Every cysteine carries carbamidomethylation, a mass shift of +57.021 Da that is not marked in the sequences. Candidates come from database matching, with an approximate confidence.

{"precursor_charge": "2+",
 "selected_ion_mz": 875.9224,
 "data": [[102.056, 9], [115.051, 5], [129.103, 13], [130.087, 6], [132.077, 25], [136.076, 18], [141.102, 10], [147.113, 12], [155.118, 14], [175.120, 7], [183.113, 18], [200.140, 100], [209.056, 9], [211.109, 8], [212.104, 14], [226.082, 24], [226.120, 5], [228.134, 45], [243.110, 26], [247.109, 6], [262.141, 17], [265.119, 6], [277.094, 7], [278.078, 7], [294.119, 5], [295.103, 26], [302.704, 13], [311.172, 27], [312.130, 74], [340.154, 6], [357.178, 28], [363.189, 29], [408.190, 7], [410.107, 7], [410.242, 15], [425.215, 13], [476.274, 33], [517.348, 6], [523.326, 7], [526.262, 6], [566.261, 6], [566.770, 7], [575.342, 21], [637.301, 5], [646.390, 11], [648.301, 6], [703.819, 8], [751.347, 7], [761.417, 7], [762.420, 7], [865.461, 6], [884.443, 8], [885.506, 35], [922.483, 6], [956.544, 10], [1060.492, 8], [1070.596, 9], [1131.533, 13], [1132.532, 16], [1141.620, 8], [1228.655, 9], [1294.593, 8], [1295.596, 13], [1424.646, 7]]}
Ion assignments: y1+ +K = 147.11 | y2+ +D = 262.14 | y3+ +T = 363.19 | y4+ +L = 476.27 | y5+ +V = 575.34 | y8+ +PNV = 885.51 | y9+ +A = 956.54 | y10+ +N = 1070.60 | y11+ +A = 1141.62 | y12+ +S = 1228.66 | b2+ +NQ = 243.11 | b3+ +S(ph) = 410.11 | y1-H2O+ = 129.10 | y1-NH3+ = 130.09 | b2-NH3+ = 226.08 | b3-H3PO4+ = 312.13 | b4-H3PO4+ = 425.22 | internal PNV = 311.17 | internal PNVV = 410.24 | internal PNVVL = 523.33
Peptide candidates:
* NQS(ph)LSANAPNVVLTDK, confident, 99%
PTMs: phosphorylation on S3; Chemical formula: C70H120N21O29P; Bond coverage: 12 of 15; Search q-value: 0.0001; Protein: Protein sip-5 (sip-5, Q7S6X4); Protein positions: 406-421; Taxon: Neurospora crassa; Neutral mass: 1749.830 Da

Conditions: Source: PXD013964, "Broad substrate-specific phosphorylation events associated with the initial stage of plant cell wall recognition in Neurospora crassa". Taxonomy: Neurospora crassa. Sample conditions: strain: FGSC 2489; genotype: wild type; medium: Vogel's salts, pre-grown on 2% sucrose; treatment: D-xylose; dose: 2 mM; time: 2 minute; extract: IMAC phosphopeptide enrichment. Proteolytic enzyme: trypsin. The spectra were recorded on Q Exactive.